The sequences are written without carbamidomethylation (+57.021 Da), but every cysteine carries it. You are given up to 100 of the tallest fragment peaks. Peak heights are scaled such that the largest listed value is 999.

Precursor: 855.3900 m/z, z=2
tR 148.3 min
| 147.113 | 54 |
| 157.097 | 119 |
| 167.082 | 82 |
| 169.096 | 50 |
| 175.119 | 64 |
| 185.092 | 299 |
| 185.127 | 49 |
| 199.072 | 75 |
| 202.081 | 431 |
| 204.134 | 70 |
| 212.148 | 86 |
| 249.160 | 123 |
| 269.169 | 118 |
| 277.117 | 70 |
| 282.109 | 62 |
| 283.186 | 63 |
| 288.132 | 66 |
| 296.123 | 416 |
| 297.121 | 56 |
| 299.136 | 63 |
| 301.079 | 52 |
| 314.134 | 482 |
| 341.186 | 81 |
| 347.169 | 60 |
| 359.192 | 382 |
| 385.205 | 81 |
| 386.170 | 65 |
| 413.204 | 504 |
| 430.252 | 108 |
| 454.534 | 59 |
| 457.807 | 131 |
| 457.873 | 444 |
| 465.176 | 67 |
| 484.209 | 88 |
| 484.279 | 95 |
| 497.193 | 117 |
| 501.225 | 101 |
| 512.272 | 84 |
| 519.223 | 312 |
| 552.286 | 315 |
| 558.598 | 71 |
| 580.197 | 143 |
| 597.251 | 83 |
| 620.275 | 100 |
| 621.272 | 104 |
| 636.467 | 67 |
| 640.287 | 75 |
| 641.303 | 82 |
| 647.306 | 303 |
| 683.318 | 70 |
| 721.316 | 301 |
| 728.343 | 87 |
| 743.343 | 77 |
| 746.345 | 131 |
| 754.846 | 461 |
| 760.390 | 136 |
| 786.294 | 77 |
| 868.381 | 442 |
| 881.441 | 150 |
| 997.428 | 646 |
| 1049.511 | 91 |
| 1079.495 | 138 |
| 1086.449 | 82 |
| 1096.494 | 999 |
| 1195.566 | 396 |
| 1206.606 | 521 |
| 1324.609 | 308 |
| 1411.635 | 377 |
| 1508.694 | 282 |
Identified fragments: y(1)+ = 147.113; PS-CO internal = 157.097; PS-H2O internal = 167.082; PS internal = 185.092; b(2)+ = 202.081; EF internal = 277.117; b(3)-NH3+ = 282.109; PSE-H2O internal = 296.123; b(3)+ = 299.136; PSE internal = 314.134; y(3)-H2O+ = 341.186; y(3)+ = 359.192; b(4)+ = 386.170; PSEV internal = 413.204; b(5)-H2O+ = 497.193; PSEVV internal = 512.272; y(4)+ = 519.223; b(6)-NH3+ = 597.251; y(5)+ = 620.275; y(6)+ = 721.316; y(13)-NH3++ = 746.345; y(13)++ = 754.846; y(7)+ = 868.381; y(8)+ = 997.428; y(9)+ = 1096.494; y(10)+ = 1195.566; y(11)+ = 1324.609; y(12)+ = 1411.635; y(13)+ = 1508.694
Peptide: SNPSEVVEFTTCPDK
Estimated confidence: 99%
Molecular formula: C72H112N18O28S
Theoretical neutral mass: 1708.7614 Da
Error: +2.4 ppm
Intensity explained: 63%
Bonds covered: 12 of 14
Source protein: Fibronectin type-III domain-containing protein 3A (FNDC3A, Q9Y2H6)
Neutral mass: 1708.765 Da
Order not shown by the fragments: S1-N2, P13-D14

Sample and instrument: The specimen is from Homo sapiens. The study develops improved snoRNA-based (47snoMEN) vectors for gene knock-down and protein replacement in human cells. SILAC proteomics compared the steady-state proteome of a stable U2OS GFP-SMN1 protein replacement line made with the 47snoMEN vector against the parental U2OS line, in three independent experiments with peptide fractionation. Sample conditions: strain: U2OS; material: whole cell lysate; method: SILAC (light vs heavy arginine), Q Exactive Top10 DDA. The digest was prepared with trypsin. Note that fragmentation was by HCD.